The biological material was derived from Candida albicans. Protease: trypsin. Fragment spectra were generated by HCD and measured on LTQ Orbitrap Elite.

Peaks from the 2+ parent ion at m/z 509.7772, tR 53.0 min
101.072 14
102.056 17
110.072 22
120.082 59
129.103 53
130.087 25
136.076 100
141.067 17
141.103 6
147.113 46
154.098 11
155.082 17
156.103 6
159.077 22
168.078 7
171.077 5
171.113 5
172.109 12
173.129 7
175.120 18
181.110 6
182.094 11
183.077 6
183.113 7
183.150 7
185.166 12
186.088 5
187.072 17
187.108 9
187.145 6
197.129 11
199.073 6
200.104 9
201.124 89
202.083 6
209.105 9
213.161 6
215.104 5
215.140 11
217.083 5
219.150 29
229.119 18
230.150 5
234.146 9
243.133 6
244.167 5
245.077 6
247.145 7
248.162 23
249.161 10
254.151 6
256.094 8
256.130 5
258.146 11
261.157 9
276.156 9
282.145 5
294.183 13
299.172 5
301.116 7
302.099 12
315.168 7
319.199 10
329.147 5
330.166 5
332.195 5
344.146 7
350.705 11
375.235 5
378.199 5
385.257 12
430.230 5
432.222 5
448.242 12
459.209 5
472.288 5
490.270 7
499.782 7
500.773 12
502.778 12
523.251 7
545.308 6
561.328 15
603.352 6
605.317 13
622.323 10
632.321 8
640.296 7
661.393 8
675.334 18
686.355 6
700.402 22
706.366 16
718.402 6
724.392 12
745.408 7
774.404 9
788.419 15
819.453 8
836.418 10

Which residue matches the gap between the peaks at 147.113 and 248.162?
The separation is 101.049, consistent with threonine (T) at residue mass 101.048.

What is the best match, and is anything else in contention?
1) QALTDELTK, probability 99%

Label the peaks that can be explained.
147.113  y1
248.162  y2
605.317  y5
706.366  y6
819.453  y7
200.104  b2
129.103  y1-H2O
130.087  y1-NH3
230.150  y2-H2O
182.094  b2-H2O
183.077  b2-NH3
640.296  b6-H2O
101.072  a1
172.109  a2
500.773  precursor-H2O 2+
102.056  imm. E

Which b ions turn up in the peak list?
b2.